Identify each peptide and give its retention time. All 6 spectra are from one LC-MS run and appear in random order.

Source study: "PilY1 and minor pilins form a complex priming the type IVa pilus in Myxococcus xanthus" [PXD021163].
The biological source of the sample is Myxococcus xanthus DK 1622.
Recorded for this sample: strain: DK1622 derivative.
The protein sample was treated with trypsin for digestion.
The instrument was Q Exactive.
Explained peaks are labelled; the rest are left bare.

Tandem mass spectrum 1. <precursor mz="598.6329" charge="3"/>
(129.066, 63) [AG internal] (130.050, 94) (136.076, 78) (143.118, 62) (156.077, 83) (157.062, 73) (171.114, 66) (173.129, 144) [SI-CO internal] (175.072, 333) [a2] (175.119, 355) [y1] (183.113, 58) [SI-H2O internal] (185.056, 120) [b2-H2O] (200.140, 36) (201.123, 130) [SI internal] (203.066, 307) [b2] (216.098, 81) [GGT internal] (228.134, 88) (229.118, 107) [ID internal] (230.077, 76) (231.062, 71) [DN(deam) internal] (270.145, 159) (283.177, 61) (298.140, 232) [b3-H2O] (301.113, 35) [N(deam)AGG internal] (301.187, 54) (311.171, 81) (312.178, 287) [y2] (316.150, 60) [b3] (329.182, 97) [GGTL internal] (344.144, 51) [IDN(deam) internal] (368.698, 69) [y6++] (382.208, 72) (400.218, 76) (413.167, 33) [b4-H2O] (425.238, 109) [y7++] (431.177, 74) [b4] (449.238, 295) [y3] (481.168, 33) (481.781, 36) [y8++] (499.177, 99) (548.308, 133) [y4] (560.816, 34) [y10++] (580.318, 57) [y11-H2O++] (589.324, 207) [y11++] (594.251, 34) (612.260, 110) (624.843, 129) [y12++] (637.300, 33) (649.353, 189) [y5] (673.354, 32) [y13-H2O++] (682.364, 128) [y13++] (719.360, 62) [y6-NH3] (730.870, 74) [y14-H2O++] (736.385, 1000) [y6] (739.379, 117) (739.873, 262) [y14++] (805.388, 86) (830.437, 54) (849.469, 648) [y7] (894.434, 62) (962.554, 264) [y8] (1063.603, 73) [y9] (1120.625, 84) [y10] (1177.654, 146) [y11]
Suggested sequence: DSIDN(deam)AGGTLISTVHHR (0.98)
Eluted at 46.2 min

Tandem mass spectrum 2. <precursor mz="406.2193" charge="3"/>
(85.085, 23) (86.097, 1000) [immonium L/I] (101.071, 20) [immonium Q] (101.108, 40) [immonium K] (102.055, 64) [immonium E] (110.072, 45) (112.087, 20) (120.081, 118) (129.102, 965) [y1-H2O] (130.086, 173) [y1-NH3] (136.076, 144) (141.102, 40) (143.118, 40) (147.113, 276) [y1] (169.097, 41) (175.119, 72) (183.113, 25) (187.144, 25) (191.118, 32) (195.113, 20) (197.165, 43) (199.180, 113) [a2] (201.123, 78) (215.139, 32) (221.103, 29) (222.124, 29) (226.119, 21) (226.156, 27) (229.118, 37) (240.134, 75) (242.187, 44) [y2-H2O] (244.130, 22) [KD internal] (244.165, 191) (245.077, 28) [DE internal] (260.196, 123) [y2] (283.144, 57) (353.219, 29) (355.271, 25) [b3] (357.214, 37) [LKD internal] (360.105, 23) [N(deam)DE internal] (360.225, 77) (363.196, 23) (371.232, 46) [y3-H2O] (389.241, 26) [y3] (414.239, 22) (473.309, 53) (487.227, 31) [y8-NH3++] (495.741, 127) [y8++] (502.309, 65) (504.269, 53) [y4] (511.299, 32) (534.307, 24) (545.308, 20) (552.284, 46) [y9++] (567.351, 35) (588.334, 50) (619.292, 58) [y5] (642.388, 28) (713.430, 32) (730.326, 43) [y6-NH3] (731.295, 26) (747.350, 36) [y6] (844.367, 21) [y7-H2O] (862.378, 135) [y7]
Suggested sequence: LLKDQN(deam)DEIK (0.99)
Eluted at 17.1 min

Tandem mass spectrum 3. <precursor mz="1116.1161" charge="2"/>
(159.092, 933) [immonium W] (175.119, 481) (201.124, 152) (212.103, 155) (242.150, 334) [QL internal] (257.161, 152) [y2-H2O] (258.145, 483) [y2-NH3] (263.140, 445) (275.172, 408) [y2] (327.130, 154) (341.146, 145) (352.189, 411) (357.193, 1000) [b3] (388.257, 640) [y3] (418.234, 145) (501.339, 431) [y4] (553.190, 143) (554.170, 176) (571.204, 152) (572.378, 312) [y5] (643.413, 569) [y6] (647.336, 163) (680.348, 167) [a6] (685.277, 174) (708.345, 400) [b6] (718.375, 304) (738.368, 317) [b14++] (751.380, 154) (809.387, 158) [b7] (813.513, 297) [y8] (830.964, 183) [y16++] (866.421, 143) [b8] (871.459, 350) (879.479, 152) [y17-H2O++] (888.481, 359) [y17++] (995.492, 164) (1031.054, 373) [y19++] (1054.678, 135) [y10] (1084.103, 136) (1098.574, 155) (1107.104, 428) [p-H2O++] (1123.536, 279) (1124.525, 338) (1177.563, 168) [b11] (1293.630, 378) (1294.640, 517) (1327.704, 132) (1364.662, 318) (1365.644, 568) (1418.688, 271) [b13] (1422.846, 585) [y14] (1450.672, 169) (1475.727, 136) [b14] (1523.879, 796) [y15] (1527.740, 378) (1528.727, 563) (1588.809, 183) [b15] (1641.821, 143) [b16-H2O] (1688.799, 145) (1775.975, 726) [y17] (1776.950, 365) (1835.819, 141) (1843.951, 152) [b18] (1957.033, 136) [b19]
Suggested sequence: AVWVN(deam)HTGPVDQLGIAALLQK (0.98)
Eluted at 94.4 min

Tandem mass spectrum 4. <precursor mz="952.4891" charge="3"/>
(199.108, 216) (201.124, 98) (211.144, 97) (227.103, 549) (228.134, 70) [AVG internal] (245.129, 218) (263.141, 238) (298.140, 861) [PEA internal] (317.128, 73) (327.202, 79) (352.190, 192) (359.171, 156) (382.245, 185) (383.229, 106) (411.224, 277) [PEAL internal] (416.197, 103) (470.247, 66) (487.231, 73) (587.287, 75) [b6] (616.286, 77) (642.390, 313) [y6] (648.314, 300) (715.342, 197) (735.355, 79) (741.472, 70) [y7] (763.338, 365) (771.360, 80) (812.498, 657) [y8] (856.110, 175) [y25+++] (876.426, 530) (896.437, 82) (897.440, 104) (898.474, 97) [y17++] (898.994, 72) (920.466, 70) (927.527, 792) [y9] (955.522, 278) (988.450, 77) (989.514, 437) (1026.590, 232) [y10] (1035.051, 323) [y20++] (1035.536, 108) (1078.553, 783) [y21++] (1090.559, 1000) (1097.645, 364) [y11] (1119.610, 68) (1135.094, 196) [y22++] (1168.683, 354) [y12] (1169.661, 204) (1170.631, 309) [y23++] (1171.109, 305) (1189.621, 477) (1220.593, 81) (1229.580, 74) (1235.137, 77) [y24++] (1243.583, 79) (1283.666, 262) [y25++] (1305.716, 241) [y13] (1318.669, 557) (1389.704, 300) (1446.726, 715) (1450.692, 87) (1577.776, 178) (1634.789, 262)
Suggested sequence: AAFPEALSGTDLETFHAAVN(deam)AVGPSLIR (0.99)
Eluted at 94.2 min

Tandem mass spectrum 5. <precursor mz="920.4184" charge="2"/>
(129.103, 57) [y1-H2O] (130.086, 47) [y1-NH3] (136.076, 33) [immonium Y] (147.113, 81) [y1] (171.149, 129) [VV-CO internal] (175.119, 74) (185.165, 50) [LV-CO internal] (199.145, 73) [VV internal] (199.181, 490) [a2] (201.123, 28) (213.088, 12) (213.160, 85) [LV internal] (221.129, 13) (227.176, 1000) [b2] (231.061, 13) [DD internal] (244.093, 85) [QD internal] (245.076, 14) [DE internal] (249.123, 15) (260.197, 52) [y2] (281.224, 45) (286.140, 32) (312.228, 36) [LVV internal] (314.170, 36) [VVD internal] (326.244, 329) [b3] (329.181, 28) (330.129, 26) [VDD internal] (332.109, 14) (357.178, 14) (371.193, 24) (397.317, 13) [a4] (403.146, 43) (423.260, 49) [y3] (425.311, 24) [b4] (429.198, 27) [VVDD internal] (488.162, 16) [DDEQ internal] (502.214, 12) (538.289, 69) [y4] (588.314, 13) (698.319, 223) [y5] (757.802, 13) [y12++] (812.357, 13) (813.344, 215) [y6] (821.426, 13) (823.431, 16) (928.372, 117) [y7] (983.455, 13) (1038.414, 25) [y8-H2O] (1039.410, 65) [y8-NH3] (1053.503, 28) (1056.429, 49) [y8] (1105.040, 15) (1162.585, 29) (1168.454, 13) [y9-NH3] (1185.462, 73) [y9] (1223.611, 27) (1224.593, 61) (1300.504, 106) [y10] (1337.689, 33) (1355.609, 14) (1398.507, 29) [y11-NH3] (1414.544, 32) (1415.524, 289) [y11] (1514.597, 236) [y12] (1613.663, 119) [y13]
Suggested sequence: ILVVDDEQDN(deam)C(cam)DYLK (0.99)
Eluted at 57.0 min

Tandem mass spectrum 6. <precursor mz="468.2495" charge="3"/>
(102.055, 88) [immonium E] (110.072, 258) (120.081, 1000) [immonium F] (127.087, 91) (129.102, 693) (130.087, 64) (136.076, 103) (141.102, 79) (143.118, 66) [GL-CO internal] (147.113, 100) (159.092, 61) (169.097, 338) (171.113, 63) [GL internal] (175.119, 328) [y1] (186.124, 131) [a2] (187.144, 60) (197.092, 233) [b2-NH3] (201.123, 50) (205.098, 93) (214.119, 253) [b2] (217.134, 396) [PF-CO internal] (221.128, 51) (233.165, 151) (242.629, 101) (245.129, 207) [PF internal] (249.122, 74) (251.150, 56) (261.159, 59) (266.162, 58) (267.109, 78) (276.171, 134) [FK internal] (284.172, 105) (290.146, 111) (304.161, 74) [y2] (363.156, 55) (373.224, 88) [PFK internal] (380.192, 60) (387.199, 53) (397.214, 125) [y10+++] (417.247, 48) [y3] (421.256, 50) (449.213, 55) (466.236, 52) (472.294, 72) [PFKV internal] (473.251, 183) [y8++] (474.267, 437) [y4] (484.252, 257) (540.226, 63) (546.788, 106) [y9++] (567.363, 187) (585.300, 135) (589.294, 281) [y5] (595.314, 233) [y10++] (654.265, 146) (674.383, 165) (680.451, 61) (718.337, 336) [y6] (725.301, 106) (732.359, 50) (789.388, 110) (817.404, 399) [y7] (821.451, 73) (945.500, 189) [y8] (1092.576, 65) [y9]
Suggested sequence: VNPFKVEN(deam)GLER (0.99)
Eluted at 44.0 min